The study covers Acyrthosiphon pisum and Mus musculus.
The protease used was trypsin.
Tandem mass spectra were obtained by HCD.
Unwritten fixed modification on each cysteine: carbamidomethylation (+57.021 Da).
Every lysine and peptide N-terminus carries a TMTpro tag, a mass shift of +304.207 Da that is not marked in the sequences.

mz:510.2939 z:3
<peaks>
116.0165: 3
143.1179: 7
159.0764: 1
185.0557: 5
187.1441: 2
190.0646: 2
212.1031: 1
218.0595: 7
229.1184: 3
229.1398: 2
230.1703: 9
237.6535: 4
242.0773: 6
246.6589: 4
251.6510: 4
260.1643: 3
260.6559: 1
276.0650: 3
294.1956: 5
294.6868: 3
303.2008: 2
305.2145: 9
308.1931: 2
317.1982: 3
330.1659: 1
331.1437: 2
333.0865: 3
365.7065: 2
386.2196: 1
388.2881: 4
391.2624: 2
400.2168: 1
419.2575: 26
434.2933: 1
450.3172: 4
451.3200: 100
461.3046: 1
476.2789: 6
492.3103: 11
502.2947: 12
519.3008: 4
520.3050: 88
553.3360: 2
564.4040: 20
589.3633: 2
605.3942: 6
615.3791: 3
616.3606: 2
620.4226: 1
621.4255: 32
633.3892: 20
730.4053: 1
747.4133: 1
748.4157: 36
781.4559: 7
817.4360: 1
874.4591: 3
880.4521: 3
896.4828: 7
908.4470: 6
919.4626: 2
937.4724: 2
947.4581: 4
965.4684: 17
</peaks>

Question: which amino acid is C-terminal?
Lysine, K.

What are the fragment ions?
mz,ion
451.3200,y1 +K
564.4040,y2 +L
621.4255,y3 +G
781.4559,y4 +C
896.4828,y5 +D
419.2575,b1 +N
520.3050,b2 +T
633.3892,b3 +L
748.4157,b4 +D
908.4470,b5 +C
965.4684,b6 +G
434.2933,y1-NH3
502.2947,b2-H2O
615.3791,b3-H2O
616.3606,b3-NH3
730.4053,b4-H2O
947.4581,b6-H2O
391.2624,a1
492.3103,a2
605.3942,a3
880.4521,a5
937.4724,a6
190.0646,internal-CG-CO
218.0595,internal-CG
229.1184,internal-LD
276.0650,internal-DC
330.1659,internal-TLD
331.1437,internal-CGL
333.0865,internal-DCG
305.2145,intact tag

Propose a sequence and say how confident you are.
* NTLDCGLK: very strong, 99%

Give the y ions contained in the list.
y1, y2, y3, y4 and y5.

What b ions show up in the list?
b1, b2, b3, b4, b5 and b6.